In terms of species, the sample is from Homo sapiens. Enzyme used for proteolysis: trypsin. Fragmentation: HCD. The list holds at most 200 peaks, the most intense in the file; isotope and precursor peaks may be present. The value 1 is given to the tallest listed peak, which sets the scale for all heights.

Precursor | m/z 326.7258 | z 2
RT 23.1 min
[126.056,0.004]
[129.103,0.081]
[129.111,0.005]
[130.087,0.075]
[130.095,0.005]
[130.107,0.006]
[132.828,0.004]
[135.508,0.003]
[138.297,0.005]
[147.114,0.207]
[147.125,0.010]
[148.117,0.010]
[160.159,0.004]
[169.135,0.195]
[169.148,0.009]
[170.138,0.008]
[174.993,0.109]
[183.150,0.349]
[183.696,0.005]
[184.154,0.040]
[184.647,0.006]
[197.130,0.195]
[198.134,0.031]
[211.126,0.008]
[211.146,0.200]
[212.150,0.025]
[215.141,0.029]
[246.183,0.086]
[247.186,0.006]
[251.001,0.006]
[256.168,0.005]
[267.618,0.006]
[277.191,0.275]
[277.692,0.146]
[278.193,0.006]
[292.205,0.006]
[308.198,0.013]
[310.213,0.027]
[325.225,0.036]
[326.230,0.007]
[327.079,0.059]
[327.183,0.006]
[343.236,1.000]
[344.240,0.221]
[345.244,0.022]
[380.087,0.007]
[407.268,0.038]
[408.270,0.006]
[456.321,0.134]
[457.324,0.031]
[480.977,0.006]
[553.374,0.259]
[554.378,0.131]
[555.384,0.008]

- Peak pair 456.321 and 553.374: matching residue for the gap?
  They sit 97.053 apart, and that matches proline (P) (residue mass 97.053).

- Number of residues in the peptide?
  6 residues.

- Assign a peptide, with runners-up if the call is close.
  VPIPVK
Certainty: 0.98

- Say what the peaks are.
  129.103 -> y1-H2O, 130.087 -> y1-NH3, 147.114 -> y1, 148.117 -> y1 isotope, 169.135 -> a2, 170.138 -> a2 isotope, 183.150 -> internal PI-CO, 184.154 -> internal PI-CO isotope, 197.130 -> b2, 198.134 -> b2 isotope, 211.146 -> internal PI, 212.150 -> internal PI isotope, 246.183 -> y2, 247.186 -> y2 isotope, 277.191 -> y5++, 277.692 -> y5++ isotope, 278.193 -> y5++ 2nd isotope, 292.205 -> b3-H2O, 308.198 -> internal PIP, 310.213 -> b3, 325.225 -> y3-H2O, 326.230 -> y3-H2O isotope, 343.236 -> y3, 344.240 -> y3 isotope, 345.244 -> y3 2nd isotope, 407.268 -> b4, 408.270 -> b4 isotope, 456.321 -> y4, 457.324 -> y4 isotope, 553.374 -> y5, 554.378 -> y5 isotope, 555.384 -> y5 2nd isotope